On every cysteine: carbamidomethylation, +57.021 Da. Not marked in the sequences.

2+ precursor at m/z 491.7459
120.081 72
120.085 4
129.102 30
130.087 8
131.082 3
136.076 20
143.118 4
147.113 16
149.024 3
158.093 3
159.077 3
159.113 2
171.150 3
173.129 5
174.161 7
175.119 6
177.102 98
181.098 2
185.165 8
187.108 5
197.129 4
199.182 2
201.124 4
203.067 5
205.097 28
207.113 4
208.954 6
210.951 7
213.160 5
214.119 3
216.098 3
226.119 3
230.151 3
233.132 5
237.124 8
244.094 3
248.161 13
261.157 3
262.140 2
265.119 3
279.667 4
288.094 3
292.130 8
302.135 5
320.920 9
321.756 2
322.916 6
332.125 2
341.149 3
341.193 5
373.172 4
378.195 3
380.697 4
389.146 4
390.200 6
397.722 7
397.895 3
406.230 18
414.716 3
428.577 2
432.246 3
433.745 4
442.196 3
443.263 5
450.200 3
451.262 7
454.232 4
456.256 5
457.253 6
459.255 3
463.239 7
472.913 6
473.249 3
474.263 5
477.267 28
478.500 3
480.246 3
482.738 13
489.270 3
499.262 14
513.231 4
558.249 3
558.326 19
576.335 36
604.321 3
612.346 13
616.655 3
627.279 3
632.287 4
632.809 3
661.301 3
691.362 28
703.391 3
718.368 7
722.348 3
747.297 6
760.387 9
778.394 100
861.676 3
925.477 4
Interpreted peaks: y1 +K at 147.113, y2 +T at 248.161, y4 +SA at 406.230, y5 +A at 477.267, y6 +V at 576.335, y7 +D at 691.362, y8 +S at 778.394, y9(2+) +F at 463.239, b2 +GF at 205.097, b3 +S at 292.130, y1-18 at 129.102, y1-17 at 130.087, y2-18 at 230.151, y5-18 at 459.255, y6-18 at 558.326, y6-18(2+) at 279.667, y8-18 at 760.387, y8-18(2+) at 380.697, y9-18(2+) at 454.232, b4-18 at 389.146, a2 at 177.102, p-18(2+) at 482.738, AS-28 internal at 131.082, AS internal at 159.077, SD internal at 203.067, SDV internal at 302.135, SDVA internal at 373.172, F immonium at 120.081
Assignment: GFSDVASATK
Confidence: 0.99
PTMs: none; Molecular formula: C42H67N11O16; Monoisotopic mass: 981.4767 Da; Explained intensity: 63%; Source protein: Chitinase 2 (CHT2, P40953); Position in protein: 112-121; Neutral mass: 981.477 Da; Peptide ends: one end was not made by the enzyme

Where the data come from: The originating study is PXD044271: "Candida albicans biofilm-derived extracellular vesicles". Sample from Candida albicans. Proteomic identification of proteins carried by extracellular vesicles isolated from 48-h biofilms of Candida albicans, used to study the vesicles' roles in caspofungin tolerance, biofilm detachment and proteolytic activity. The deposited run covers vesicles from strain SC5314. Sample conditions: strain: SC5314; material: biofilm-derived extracellular vesicles; medium: RPMI 1640 with HEPES; time: 48 h biofilm growth. The proteins underwent trypsin digestion. Instrument | Q Exactive HF.